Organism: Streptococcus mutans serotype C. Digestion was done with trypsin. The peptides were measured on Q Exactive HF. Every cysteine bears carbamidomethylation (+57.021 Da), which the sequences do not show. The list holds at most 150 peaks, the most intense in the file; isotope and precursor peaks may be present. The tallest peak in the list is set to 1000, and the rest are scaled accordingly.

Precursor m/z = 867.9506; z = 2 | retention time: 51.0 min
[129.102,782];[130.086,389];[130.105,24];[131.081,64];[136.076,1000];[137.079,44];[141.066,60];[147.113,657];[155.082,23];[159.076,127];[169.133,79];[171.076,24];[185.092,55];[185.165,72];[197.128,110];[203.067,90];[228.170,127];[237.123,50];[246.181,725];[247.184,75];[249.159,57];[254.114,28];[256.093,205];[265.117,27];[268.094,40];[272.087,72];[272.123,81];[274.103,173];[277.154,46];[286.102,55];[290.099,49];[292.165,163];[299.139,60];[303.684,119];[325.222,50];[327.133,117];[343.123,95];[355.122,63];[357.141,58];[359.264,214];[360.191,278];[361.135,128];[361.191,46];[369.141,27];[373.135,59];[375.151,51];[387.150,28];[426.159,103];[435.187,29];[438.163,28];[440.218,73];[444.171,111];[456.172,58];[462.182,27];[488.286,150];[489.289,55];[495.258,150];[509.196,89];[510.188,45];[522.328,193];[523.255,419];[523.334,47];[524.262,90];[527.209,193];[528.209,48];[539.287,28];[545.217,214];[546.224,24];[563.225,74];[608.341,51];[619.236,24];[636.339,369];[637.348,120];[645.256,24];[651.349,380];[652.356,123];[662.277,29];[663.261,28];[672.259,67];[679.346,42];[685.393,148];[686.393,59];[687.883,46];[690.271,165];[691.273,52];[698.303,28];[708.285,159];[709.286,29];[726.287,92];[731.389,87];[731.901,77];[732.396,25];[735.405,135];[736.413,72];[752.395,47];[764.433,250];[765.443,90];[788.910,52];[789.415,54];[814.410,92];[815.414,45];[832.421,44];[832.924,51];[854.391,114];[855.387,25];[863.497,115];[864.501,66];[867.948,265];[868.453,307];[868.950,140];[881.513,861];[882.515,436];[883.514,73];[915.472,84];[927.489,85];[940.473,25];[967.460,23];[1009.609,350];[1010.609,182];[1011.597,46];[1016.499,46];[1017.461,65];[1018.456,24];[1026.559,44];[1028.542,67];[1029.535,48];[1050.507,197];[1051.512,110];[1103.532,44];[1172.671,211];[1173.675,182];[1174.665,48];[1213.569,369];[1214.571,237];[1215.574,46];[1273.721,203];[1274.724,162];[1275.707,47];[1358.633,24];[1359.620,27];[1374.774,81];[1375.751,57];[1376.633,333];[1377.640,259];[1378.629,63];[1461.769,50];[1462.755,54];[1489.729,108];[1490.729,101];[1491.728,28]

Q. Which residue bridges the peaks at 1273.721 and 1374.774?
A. The difference is 101.053, which corresponds to threonine (T), residue mass 101.048.

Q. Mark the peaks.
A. 147.113: y_1 +K, 246.181: y_2 +V, 359.264: y_3 +I, 522.328: y_4 +Y, 685.393: y_5 +Y, 881.513: y_7 +PV, 1009.609: y_8 +K, 1172.671: y_9 +Y, 1273.721: y_10 +T, 1374.774: y_11 +T, 687.883: y_11^2, 788.910: y_13^2 +DS, 832.421: y_14^2 +S, 159.076: b_2 +AS, 274.103: b_3 +D, 361.135: b_4 +S, 462.182: b_5 +T, 563.225: b_6 +T, 726.287: b_7 +Y, 854.391: b_8 +K, 1050.507: b_10 +PV, 1213.569: b_11 +Y, 1376.633: b_12 +Y, 1489.729: b_13 +I, 129.102: y_1-18, 130.086: y_1-17, 228.170: y_2-18, 141.066: b_2-18, 256.093: b_3-18, 343.123: b_4-18, 444.171: b_5-18, 545.217: b_6-18, 708.285: b_7-18, 1358.633: b_12-18, 1359.620: b_12-17, 131.081: a_2, 867.948: parent^2, 169.133: int PV-28, 197.128: int PV, 203.067: int SD, 237.123: int TY-28, 249.159: int YI-28, 265.117: int TY, 272.087: int SDS-18, 277.154: int YI, 290.099: int SDS, 292.165: int YK, 299.139: int YY-28, 325.222: int KPV, 327.133: int YY, 360.191: int PVY, 440.218: int YYI, 488.286: int YKPV, 523.255: int PVYY, 539.287: int VYYI, 636.339: int PVYYI, 735.405: int PVYYIV, 136.076: immonium Y, 130.105: y_1-18 13C, 137.079: immonium Y 13C, 247.184: y_2 13C, 489.289: int YKPV 13C, 523.334: y_4 13C, 524.262: int PVYY 13C, 546.224: b_6-18 13C, 686.393: y_5 13C, 709.286: b_7-18 13C, 736.413: int PVYYIV 13C, 789.415: y_13^2 13C, 832.924: y_14^2 13C, 855.387: b_8 13C, 868.453: parent^2 13C, 868.950: parent^2 13C2, 882.515: y_7 13C, 883.514: y_7 13C2, 1010.609: y_8 13C, 1051.512: b_10 13C, 1173.675: y_9 13C, 1214.571: b_11 13C, 1215.574: b_11 13C2, 1274.724: y_10 13C, 1377.640: b_12 13C, 1490.729: b_13 13C, 1491.728: b_13 13C2

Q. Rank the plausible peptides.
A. {"ASDSTTYKPVYYIVK": 0.99}

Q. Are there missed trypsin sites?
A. Zero missed sites.

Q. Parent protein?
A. Foldase protein PrsA (prsA, Q8CVC6), residues 220 to 234.